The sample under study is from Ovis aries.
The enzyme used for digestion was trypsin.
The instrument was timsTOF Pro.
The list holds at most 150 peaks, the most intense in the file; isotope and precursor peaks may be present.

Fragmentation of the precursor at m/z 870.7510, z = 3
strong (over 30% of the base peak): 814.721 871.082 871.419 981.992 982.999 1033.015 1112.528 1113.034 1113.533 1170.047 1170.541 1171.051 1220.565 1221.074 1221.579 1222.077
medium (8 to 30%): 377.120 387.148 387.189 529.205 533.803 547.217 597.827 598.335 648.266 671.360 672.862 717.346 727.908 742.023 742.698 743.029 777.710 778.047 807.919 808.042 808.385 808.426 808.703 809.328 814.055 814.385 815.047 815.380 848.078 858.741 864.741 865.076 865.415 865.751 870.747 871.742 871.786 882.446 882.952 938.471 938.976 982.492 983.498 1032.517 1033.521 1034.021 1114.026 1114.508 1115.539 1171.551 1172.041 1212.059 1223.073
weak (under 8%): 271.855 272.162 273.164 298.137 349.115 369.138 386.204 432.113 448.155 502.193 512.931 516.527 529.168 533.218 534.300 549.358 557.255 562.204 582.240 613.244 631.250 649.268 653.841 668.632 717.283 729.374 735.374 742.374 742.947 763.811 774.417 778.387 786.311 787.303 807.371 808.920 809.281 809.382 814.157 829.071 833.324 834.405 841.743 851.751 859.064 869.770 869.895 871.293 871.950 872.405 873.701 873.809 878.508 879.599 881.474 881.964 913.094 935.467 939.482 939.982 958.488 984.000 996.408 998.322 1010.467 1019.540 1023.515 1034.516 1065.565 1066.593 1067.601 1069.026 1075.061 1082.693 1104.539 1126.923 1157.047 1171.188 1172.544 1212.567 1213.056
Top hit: AVTDC(+57.02)TSNFC(+57.02)LFQSTSKDLLFR 99%
Modifications: carbamidomethylation on C5 and carbamidomethylation on C10
Chemical formula: C113H176N30O37S2
Precursor mass error: +2.2 ppm
Intensity explained: 60%
Bonds covered: 12 of 21
Measured neutral mass: 2609.231 Da
Residues the ladder does not order: A1-V2, N8-F9, S14-T15, S16-R22
Fragment annotation: y7 at 878.508, y9 at 1066.593, y9++ at 533.803, y10++ at 597.827, y11++ at 671.360, y12++ at 727.908, y13++ at 807.919, y15++ at 938.471, y16++ at 981.992, y17++ at 1032.517, y18++ at 1112.528, y19++ at 1170.047, y20++ at 1220.565, b3 at 272.162, b4 at 387.189, b5 at 547.217, b6 at 648.266, b9 at 996.408, y17-H2O++ at 1023.515, y20-NH3++ at 1212.059, b5-H2O at 529.205, b7-H2O at 717.283, precursor-H2O+++ at 864.741, precursor+++ at 870.747, internal-C(+57.02)TS at 349.115, y9++ 13C at 534.300, b6 13C at 649.268, y13++ 13C at 808.426, y13++ 13C2 at 808.920, precursor-H2O+++ 13C at 865.076, precursor-H2O+++ 13C2 at 865.415, precursor-H2O+++ 13C3 at 865.751, precursor+++ 13C at 871.082, precursor+++ 13C2 at 871.419, y15++ 13C at 938.976, y15++ 13C2 at 939.482, y15++ 13C3 at 939.982, y16++ 13C at 982.492, y16++ 13C2 at 982.999, y16++ 13C3 at 983.498, y17++ 13C at 1033.015, y17++ 13C2 at 1033.521, y17++ 13C3 at 1034.021, y18++ 13C at 1113.034, y18++ 13C2 at 1113.533, y18++ 13C3 at 1114.026, y19++ 13C at 1170.541, y19++ 13C2 at 1171.051, y19++ 13C3 at 1171.551, y20-NH3++ 13C at 1212.567, y20++ 13C at 1221.074, y20++ 13C2 at 1221.579, y20++ 13C3 at 1222.077